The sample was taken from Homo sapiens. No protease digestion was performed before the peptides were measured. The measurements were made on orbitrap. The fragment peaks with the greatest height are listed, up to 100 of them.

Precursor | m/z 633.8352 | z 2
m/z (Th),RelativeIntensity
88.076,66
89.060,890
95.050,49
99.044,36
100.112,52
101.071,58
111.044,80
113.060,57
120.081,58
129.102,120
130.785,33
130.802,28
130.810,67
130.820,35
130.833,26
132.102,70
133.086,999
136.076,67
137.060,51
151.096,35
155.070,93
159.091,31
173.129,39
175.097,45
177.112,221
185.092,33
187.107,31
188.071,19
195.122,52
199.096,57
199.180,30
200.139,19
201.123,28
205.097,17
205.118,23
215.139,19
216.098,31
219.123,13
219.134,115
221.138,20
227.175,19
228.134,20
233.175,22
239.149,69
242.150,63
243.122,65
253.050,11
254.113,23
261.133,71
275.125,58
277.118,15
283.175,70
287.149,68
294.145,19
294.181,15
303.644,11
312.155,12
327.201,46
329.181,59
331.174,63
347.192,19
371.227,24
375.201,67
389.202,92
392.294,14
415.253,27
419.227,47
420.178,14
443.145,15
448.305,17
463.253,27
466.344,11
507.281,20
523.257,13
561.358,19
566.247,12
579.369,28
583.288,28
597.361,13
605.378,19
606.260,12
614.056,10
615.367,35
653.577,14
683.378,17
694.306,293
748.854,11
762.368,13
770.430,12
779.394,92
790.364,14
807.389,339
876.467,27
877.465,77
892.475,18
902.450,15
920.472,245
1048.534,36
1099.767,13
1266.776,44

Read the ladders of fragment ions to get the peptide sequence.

The neutral mass of the precursor (m/z 633.8352, 2+) is 1265.656 Da.

y ladder from the C-terminus, baseline water + proton = 19.018:
y1 132.102: +113.084 = L/I
y2 219.134: +87.032 = S
y3 347.192: +128.058 = Q
The last y ion falls 919.47 short of MH+, which corresponds to a gap, not read here

b series, read from the N-terminus, starting from a proton (1.007):
b2 275.125: +274.118 = tentatively H + H
b4 566.247: +291.122 = perhaps Q + Y (order unknown)
b5 694.306: +128.059 = Q
b6 807.389: +113.083 = L/I
b7 920.472: +113.083 = L/I
b8 1048.534: +128.062 = Q
Remaining mass between the last b ion and MH+ - H2O: 200.12 = perhaps L/I + S, or T + V (order unknown)

Partial sequence: [274.118 Da][291.122 Da]QLLQSL. Leu and Ile weigh the same, so both are written L.

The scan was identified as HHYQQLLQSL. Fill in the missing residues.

274.118: HH, 274.118 by calculation
291.122: YQ, 291.122 by calculation
Calculated mass 1265.652 Da; observed 1265.656 Da.

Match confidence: 99%
Annotated peaks:
807.39	b6
694.31	b5
920.47	b7
219.13	y2
779.39	a6
132.10	y1
136.08	immonium Y
329.18	y3-H2O
275.13	b2
101.07	immonium Q
1048.53	b8
201.12	y2-H2O
347.19	y3
892.48	a7
790.36	b6-NH3
420.18	b3-H2O
566.25	b4